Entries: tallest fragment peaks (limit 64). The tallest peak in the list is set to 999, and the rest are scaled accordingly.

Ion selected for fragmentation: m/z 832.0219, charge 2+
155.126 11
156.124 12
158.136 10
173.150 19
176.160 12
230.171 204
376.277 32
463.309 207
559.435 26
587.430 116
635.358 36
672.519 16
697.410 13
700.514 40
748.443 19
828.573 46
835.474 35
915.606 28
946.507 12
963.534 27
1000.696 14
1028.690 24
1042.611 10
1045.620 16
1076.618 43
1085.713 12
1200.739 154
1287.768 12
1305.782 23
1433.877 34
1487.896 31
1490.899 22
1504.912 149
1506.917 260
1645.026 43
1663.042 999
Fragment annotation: 1663.042: p; 463.309: y2; 230.171: cleaved tag; 1200.739: b7; 587.430: b1; 828.573: b3; 1076.618: y8; 700.514: b2; 635.358: y4; 835.474: y6; 376.277: y1; 915.606: b4; 963.534: y7; 559.435: a1; 1028.690: b5; 748.443: y5; 672.519: a2; 1000.696: a5; 1287.768: b8; 1085.713: b6; 946.507: y7-NH3
Likeliest peptide: (tmt)-K(tmt)IQSLGDSK(tmt) (confidence 99%)
Modifications: a TMT 6/10/11-plex tag on the N-terminus, a TMT 6/10/11-plex tag on K1 and a TMT 6/10/11-plex tag on K9
Mass error: +0.5 ppm
Matched intensity: 76%
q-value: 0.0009
Protein match: Alanine--tRNA ligase, cytoplasmic (AARS1, P49588)
Protein positions: 396-404
Stretches of unproven order: none

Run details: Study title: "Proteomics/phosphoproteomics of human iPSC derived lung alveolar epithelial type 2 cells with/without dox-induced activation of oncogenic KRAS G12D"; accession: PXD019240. Source species: Homo sapiens. The sample: strain: iPSC line with NKX2-1 GFP and SFTPC tdTomato reporters; material: iPSC-derived alveolar epithelial type 2 cells; genotype: doxycycline-inducible KRAS G12D in AAVS1; extract: whole proteome; tmt mix: doxycycline vs vehicle. Digested with trypsin. Measured on Q Exactive HF-X. The peak lists were processed by MaxQuant, which moves fragments of known charge to their 1+ m/z.